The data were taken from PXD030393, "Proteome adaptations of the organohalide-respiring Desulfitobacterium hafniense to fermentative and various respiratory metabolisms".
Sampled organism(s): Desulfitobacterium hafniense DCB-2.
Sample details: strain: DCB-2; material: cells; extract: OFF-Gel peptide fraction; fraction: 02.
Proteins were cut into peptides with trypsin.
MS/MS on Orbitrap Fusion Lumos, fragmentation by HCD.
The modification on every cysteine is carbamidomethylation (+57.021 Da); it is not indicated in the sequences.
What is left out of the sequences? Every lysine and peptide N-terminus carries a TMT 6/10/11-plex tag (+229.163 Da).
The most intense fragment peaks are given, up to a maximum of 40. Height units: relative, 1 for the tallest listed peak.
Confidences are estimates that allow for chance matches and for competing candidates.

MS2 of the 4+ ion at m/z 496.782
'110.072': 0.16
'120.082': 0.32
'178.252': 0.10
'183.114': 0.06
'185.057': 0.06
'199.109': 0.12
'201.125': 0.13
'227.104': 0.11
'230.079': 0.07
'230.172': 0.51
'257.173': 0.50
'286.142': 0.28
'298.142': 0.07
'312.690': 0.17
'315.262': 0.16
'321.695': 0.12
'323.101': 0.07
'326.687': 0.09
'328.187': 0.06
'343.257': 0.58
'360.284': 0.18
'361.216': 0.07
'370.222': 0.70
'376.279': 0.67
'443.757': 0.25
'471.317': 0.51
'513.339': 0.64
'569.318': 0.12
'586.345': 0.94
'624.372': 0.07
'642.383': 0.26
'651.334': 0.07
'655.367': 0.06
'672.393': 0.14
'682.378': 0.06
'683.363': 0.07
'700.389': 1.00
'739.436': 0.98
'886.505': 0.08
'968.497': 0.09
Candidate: LQDNIGDIFPEHK
Posterior probability: 99%
Modified residues: only the fixed ones
Elemental formula: C84[13C]8H144N20[15N]2O26
Calculated mass: 1983.0831 Da
Share of listed intensity explained: 91%
Bond coverage: 9 of 12
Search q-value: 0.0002
Protein match: ATP-dependent endonuclease of the OLD family-like protein (Dhaf_4449, B8FVQ2)
Observed mass: 1983.099 Da
Order not fixed by the main ion series: I5-I8
Fragment assignments: b4 = 700.389; y4 = 739.436; b3 = 586.345; y4++ = 370.222; y1 = 376.279; y2 = 513.339; b1 = 343.257; b2 = 471.317; intact tag = 230.172; y2++ = 257.173; Imm-F = 120.082; int. IGD = 286.142; y3 = 642.383; y5++ = 443.757; y3-H2O++ = 312.690; Imm-H = 110.072; a1 = 315.262; a4 = 672.393; b3-NH3 = 569.318; int. PE-CO = 199.109; y3++ = 321.695; int. PE = 227.104; b7-NH3 = 968.497; y5 = 886.505; y3-H2O = 624.372; b4-NH3 = 683.363; int. DN = 230.079; y4-H2O++ = 361.216; b4-H2O = 682.378